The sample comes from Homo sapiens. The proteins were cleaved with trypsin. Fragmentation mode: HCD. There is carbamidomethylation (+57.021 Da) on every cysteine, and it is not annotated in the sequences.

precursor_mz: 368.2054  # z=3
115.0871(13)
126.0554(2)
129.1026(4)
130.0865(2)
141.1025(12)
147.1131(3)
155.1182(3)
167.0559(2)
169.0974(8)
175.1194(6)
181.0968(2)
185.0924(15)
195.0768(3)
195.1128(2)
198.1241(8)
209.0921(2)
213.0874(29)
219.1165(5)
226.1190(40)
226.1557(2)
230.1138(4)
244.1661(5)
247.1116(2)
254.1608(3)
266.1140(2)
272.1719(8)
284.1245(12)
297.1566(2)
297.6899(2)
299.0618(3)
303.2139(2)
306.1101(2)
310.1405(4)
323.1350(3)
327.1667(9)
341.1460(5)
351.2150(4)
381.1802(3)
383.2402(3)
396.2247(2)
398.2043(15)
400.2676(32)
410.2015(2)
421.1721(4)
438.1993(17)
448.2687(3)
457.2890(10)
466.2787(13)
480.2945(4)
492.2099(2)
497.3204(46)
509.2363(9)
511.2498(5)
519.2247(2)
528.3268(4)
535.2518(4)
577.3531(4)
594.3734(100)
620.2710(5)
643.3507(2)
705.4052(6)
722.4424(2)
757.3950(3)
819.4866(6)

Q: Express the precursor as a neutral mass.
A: Applying (m/z − 1.00728) × 3 yields 1101.594 Da.

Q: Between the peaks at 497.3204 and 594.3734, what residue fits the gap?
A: Between the peaks lies a gap of 97.0530, matching proline (P), for which the residue mass is 97.0528.

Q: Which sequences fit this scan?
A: APDPQPPPRK (near certain)

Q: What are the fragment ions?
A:
mz,ion
129.1026,y1-H2O
130.0865,y1-NH3
141.1025,a2
147.1131,y1
169.0974,b2
185.0924,internal PD-CO
195.1128,internal PP
198.1241,internal PQ-CO
213.0874,internal PD
226.1190,internal PQ
254.1608,internal PR
266.1140,b3-H2O
284.1245,b3
297.6899,y5^2
303.2139,y2
310.1405,internal PDP
341.1460,internal DPQ
351.2150,internal PPR
381.1802,b4
383.2402,y3-NH3
400.2676,y3
438.1993,internal PDPQ
448.2687,internal PPPR
480.2945,y4-NH3
492.2099,b5-NH3
497.3204,y4
509.2363,b5
535.2518,internal PDPQP
594.3734,y5
705.4052,y6-NH3
819.4866,y7
Probably mixed in: M[+15.9949]VVNDAGRPK, 3+, precursor 368.19. Ions: y2 244.1661, b2 247.1116, y4 457.2890, y5 528.3268, y6 643.3507, y7 757.3950